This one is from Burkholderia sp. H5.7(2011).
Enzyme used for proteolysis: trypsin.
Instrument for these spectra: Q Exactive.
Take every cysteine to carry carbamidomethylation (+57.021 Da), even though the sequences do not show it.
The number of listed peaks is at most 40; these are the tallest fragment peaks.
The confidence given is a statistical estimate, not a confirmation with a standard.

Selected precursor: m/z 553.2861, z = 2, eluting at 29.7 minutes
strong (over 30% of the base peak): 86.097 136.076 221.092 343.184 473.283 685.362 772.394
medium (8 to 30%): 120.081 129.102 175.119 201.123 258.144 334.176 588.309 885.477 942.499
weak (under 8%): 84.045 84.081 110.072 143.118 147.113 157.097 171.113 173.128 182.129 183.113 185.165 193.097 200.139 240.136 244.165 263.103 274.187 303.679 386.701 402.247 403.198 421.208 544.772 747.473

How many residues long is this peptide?
The peptide has 10 residues.

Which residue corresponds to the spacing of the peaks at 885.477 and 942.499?
Spacing 57.022 -> glycine (G), residue mass 57.021.

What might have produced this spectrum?
1) YGLSPDAQVR (prob. 0.99)

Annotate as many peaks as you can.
[(84.045, "Imm-Q-NH3"), (86.097, "Imm-L/I"), (136.076, "Imm-Y"), (143.118, "int GL-CO"), (171.113, "int GL"), (173.128, "int LS-CO"), (175.119, "y1"), (183.113, "int LS-H2O"), (193.097, "a2"), (201.123, "int LS"), (221.092, "b2"), (240.136, "int GLS-H2O"), (258.144, "int GLS"), (274.187, "y2"), (334.176, "b3"), (343.184, "y6(2+)"), (386.701, "y7(2+)"), (402.247, "y3"), (403.198, "b4-H2O"), (421.208, "b4"), (473.283, "y4"), (544.772, "precursor-NH3(2+)"), (588.309, "y5"), (685.362, "y6"), (772.394, "y7"), (885.477, "y8"), (942.499, "y9")]

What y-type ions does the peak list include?
y1, y2, y3, y4, y5, y6, y7, y8 and y9.

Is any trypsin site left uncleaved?
None were missed.